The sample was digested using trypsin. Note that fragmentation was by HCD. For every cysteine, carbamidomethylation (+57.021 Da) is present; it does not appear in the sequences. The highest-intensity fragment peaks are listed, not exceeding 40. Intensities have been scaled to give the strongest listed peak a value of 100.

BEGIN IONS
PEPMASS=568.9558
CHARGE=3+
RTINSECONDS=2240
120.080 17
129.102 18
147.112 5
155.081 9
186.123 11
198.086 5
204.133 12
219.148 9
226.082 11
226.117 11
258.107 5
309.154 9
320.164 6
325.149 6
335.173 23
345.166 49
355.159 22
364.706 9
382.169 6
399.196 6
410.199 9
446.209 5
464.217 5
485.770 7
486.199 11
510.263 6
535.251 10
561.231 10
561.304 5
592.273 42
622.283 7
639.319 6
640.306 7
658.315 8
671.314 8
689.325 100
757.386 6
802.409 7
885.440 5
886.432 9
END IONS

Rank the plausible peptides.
{"QDVGKFVELPGAEMGK": "very high, 99%"}

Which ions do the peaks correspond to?
y1+: 147.112
y2+: 204.133
y3+: 335.173
y4+: 464.217
y5+: 535.251
y6+: 592.273
y7+: 689.325
y7++: 345.166
y8+: 802.409
y1-H2O+: 129.102
y2-H2O+: 186.123
y4-H2O+: 446.209
y7-H2O+: 671.314
b2-H2O+: 226.082
b3-H2O+: 325.149
b4-H2O+: 382.169
b5-H2O+: 510.263
b6-NH3+: 658.315
b7-NH3+: 757.386
b8-H2O+: 885.440
b8-NH3+: 886.432
int. PG: 155.081
int. PGA: 226.117
int. GAE: 258.107
int. PGAE: 355.159
int. PGAEM: 486.199
imm F: 120.080

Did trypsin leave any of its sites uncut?
1 in total, after K5.

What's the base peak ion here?
m/z: 689.325 | Ion: y7+ | Description: the last 7 residues (PGAEMGK), charge 1+